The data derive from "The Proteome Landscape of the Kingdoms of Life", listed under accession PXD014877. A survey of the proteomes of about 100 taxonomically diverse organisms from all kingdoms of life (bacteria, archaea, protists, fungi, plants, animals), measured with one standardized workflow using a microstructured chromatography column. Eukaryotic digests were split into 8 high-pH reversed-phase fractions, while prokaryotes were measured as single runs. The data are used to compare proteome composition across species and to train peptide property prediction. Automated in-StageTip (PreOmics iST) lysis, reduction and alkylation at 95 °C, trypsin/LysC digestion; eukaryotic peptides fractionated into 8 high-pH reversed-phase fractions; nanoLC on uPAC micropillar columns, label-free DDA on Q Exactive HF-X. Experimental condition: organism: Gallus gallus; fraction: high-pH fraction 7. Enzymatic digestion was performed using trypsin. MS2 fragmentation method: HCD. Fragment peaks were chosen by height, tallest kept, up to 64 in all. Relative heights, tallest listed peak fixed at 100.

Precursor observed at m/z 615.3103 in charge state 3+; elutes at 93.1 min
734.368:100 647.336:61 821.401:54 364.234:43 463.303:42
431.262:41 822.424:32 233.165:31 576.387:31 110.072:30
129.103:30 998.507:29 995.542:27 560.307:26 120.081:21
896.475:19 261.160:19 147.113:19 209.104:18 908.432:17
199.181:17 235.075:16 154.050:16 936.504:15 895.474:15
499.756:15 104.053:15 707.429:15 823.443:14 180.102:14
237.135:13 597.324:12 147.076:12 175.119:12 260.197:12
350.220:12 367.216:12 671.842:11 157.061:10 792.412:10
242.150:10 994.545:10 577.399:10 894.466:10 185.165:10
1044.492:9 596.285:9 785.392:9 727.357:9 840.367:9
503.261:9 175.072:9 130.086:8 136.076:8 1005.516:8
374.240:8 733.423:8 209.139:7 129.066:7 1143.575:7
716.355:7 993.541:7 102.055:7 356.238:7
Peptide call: LIHVIMDNSSSSEGGGLK
Match confidence: 99%
PTMs: none
Error: -3.0 ppm
Intensity explained: 58%
Bond coverage: 13 of 17
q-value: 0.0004
Protein: Lysine-specific demethylase (KDM3B, A0A8V0YN65)
Position in protein: 275-292
Taxon: Gallus gallus
Peak labels: imm(E) 102.055, imm(M) 104.053, imm(H) 110.072, y1-H2O 129.103, y1-NH3 130.086, int. SS-CO 147.076, y1 147.113, int. SS-H2O 157.061, int. SS 175.072, a2 199.181, int. HV-CO 209.139, int. HV 237.135, y2 260.197, int. IHV 350.220, b3 364.234, y4 374.240, y5 431.262, b4 463.303, b9-H2O++ 503.261, y6 560.307, b5 576.387, y7 647.336, b6 707.429, y8-H2O 716.355, y8 734.368, y9 821.401, y10 908.432, b8 936.504, b9-H2O 1005.516